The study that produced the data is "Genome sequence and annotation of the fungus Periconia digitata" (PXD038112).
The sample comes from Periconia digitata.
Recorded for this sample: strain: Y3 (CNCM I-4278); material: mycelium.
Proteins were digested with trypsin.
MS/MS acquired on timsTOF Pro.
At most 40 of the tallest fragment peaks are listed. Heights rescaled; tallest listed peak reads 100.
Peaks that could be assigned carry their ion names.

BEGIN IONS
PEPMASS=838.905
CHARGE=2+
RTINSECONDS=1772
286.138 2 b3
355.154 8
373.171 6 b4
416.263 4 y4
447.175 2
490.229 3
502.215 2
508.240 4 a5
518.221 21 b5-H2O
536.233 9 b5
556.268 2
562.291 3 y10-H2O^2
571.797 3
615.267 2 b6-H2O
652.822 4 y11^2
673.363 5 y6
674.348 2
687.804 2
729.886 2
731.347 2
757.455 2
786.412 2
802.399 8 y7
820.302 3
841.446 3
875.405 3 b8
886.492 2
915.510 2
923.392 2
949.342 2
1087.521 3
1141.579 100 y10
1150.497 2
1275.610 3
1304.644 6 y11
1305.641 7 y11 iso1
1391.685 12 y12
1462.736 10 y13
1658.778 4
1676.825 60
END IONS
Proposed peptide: DVASYPELEQEGLAR (confidence 99%)
Modified residues: none
Calculated monoisotopic mass: 1675.8053 Da
Matched intensity: 64%
Bonds covered: 7 of 14
Source protein: Isoleucine--tRNA ligase, cytoplasmic (PDIGIT_LOCUS6069, A0A9W4XLL6)
Specificity: one end was not made by the enzyme
Residues whose order the peaks leave open: D1-V2, P6-L8, Q10-E11, G12-R15